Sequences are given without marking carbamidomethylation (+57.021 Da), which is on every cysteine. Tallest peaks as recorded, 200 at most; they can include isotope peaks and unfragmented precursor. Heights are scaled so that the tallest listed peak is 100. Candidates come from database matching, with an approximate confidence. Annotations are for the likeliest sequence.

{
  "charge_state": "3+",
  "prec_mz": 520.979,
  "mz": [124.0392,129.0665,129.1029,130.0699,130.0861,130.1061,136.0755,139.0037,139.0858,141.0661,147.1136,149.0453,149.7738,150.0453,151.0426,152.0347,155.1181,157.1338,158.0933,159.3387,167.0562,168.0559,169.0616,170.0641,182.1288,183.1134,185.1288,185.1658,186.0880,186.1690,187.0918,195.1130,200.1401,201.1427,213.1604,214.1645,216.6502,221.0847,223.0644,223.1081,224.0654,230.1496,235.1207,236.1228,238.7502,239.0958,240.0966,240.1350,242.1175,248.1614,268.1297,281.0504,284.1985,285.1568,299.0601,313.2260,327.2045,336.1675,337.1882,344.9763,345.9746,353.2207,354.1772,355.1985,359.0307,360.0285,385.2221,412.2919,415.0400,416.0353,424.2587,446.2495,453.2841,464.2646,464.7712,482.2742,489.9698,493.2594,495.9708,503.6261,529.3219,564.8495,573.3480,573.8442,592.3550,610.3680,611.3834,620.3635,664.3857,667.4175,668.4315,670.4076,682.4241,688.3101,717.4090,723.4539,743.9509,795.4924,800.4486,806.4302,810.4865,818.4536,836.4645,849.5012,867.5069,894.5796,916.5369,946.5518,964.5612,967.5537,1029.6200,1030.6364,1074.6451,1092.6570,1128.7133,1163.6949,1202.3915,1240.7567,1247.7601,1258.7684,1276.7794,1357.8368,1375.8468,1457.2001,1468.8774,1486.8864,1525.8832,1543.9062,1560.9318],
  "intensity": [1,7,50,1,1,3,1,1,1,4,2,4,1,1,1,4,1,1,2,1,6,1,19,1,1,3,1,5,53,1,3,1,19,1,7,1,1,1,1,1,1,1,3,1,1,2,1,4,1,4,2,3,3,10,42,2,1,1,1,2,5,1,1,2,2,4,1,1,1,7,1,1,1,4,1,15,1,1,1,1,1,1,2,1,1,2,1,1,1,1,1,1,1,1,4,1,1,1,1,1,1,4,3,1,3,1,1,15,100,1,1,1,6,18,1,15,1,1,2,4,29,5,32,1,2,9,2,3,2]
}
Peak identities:
y1 +K: 147.1136
y2 +T: 248.1614
y3 +H: 385.2221
y4 +P: 482.2742
y5 +K: 610.3680
y6 +I: 723.4539
y7 +S: 810.4865
y8 +G: 867.5069
y9 +P: 964.5612
y10 +K: 1092.6570
y11 +A: 1163.6949
y12 +L: 1276.7794
y13 +V: 1375.8468
b2 +GQ: 186.0880
b3 +V: 285.1568
y1-H2O: 129.1029
y1-NH3: 130.0861
y2-H2O: 230.1496
y4-H2O: 464.2646
y5-H2O: 592.3550
y8-H2O: 849.5012
y9-H2O: 946.5518
y10-H2O: 1074.6451
y11-H2O²⁺: 573.3480
y12-H2O: 1258.7684
y13-H2O: 1357.8368
y14-NH3: 1486.8864
y14-NH3²⁺: 743.9509
b2-NH3: 169.0616
b3-NH3: 268.1297
a2: 158.0933
precursor: 1560.9318
internal LA-CO: 157.1338
internal LA: 185.1288
internal VL-CO: 185.1658
internal AK: 200.1401
internal VL: 213.1604
internal PH: 235.1207
internal VLA: 284.1985
internal LAK: 313.2260
internal PHT: 336.1675
internal PGSI: 355.1985
internal VLAK: 412.2919
y1-H2O 13C: 130.1061
b2-NH3 13C: 170.0641
internal VL-CO 13C: 186.1690
b2 13C: 187.0918
internal AK 13C: 201.1427
internal VL 13C: 214.1645
internal PH 13C: 236.1228
y11-H2O²⁺ 13C: 573.8442
Possible sequences: {"GQVLAKPGSIKPHTK": "high, 99%"}
Mods: none
Elemental formula: C70H121N21O19
Calculated mass: 1559.9148 Da
Share of listed intensity explained: 75%
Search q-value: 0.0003
Measured neutral mass: 1559.915 Da
Residues the ladder does not order: G1-Q2

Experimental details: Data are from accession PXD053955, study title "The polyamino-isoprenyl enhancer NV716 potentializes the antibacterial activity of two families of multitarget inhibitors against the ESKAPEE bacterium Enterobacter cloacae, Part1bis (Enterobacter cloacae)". The sample comes from Enterobacter cloacae. Conditions of this sample: strain: ATCC 23355; material: cell lysate; extract: streptavidin enrichment of click-labelled proteins. Proteins were digested with trypsin. The instrument used was Q Exactive Plus. Note that fragments of known charge are reported as if singly charged.